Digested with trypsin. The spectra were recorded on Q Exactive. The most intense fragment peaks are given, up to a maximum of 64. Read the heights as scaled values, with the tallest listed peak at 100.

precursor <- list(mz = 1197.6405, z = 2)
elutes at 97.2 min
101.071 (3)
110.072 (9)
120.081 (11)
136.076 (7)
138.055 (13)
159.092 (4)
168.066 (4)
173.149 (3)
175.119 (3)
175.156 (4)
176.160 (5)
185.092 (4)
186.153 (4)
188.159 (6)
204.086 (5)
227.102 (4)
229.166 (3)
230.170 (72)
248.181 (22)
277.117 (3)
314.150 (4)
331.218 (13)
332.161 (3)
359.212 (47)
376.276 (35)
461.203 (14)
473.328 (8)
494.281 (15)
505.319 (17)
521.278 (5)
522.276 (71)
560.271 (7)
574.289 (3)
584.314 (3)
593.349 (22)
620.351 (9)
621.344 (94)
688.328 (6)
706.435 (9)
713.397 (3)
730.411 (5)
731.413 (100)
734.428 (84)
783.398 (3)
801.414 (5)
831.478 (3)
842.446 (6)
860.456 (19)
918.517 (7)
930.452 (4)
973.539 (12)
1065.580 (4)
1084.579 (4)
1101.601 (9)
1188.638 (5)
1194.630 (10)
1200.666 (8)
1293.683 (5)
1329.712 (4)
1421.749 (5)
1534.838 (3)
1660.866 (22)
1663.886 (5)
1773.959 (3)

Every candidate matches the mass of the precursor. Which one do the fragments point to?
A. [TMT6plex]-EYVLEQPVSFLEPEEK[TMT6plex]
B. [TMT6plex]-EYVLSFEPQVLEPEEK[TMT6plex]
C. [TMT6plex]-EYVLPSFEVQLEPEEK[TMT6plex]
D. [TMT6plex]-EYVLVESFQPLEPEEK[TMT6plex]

Answer: C
Per candidate, the matched b and y ions number 14 for A, 16 for B, 22 for C and 14 for D.

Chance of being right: 99%
Fragment annotation:
- 101.071: imm. Q
- 120.081: imm. F
- 136.076: imm. Y
- 185.092: internal-PS
- 227.102: internal-EP
- 230.170: cleaved tag
- 277.117: internal-FE
- 314.150: internal-PSF-H2O
- 331.218: a1
- 332.161: internal-PSF
- 359.212: b1
- 376.276: y1
- 461.203: internal-PSFE
- 494.281: a2
- 505.319: y2
- 522.276: b2
- 560.271: internal-PSFEV
- 593.349: a3
- 621.344: b3
- 688.328: internal-PSFEVQ
- 706.435: a4
- 713.397: y4-H2O
- 731.413: y4
- 734.428: b4
- 831.478: b5
- 842.446: y5-H2O
- 860.456: y5
- 918.517: b6
- 973.539: y6
- 1065.580: b7
- 1084.579: y7-NH3
- 1101.601: y7
- 1188.638: parent-H2O 2+
- 1194.630: b8
- 1200.666: y8
- 1293.683: b9
- 1329.712: y9
- 1421.749: b10
- 1534.838: b11
- 1660.866: y12
- 1663.886: b12
- 1773.959: y13